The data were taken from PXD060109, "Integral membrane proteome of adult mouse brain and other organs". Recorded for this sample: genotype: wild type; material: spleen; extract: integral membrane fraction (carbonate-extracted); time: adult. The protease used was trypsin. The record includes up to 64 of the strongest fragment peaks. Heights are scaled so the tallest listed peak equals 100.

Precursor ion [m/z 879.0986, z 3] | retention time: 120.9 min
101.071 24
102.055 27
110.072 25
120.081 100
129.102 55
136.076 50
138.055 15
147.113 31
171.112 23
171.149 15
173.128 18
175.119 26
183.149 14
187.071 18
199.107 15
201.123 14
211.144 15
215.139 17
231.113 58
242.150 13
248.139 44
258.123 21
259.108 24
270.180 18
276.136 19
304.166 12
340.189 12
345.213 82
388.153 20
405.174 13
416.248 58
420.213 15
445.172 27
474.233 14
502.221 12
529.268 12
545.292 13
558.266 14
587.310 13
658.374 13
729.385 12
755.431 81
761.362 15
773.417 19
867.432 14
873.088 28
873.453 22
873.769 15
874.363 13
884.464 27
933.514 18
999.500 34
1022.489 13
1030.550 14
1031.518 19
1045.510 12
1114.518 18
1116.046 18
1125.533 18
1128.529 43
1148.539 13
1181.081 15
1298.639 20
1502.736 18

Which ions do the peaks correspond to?
  120.081 immonium F
  345.213 y3
  755.431 y7
  416.248 y4
  129.102 y1-H2O
  248.139 a2
  1128.529 y10
  999.500 y9
  147.113 y1
  873.088 prec-H2O³⁺
  445.172 b4-NH3
  884.464 y8
  102.055 immonium E
  101.071 a1
  259.108 b2-NH3
  171.112 internal GL
  258.123 b2-H2O
  388.153 b3-NH3
  1298.639 y12
  276.136 b2
  1502.736 y14
  1116.046 y21²⁺
  173.128 internal LS-CO
  187.071 internal EG
  211.144 internal PL
  199.107 internal PT
  183.149 internal PL-CO
  558.266 b5-NH3
  867.432 y8-NH3
  201.123 internal LS
  405.174 b3
  874.363 b8-H2O
  658.374 y6
  545.292 y5
  1022.489 y19-NH3²⁺
  340.189 internal EPL
  502.221 b9-NH3²⁺

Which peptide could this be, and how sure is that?
QFEGLSDDKLGFGLEDEPLEAPTK, firm

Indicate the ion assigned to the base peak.
It is immonium F at m/z 120.081: the immonium ion of phenylalanine.